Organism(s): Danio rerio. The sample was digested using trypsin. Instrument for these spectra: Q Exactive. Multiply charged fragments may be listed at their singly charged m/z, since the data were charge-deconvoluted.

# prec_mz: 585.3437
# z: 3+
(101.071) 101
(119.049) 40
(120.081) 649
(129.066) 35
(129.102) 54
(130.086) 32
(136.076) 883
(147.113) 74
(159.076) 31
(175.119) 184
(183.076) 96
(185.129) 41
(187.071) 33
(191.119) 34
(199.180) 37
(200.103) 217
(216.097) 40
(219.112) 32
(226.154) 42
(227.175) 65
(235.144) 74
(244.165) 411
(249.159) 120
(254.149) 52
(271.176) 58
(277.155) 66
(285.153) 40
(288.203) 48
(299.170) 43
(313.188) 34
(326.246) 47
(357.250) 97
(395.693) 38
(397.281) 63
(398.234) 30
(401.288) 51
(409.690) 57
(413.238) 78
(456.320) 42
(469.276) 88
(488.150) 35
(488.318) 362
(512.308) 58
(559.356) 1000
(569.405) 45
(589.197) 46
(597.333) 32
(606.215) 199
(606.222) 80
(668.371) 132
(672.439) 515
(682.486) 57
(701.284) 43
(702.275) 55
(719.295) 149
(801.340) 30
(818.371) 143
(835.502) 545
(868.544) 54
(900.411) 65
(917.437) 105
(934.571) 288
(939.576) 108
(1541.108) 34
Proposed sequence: AQLGVQAFADALLVIPK
ID confidence: 0.99
Other possibilities: -
Modifications: none | Precursor error: -2.6 ppm | Bonds covered: 13 of 16 | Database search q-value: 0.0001 | Residues the ladder does not order: A1-Q2, G4-V5, D10-A11
Fragment annotation: 101.07 imm. Q, 120.08 imm. F, 129.10 y1-H2O, 130.09 y1-NH3, 147.11 y1, 183.08 b2-NH3, 200.10 b2, 226.15 y2-H2O, 244.17 y2, 299.17 QLG internal, 313.19 b3, 326.25 LLV internal, 357.25 y3, 397.28 ALLV internal, 413.24 DALL internal, 456.32 y4, 469.28 b5, 569.41 y5, 597.33 b6, 668.37 b7, 682.49 y6, 868.54 y8, 939.58 y9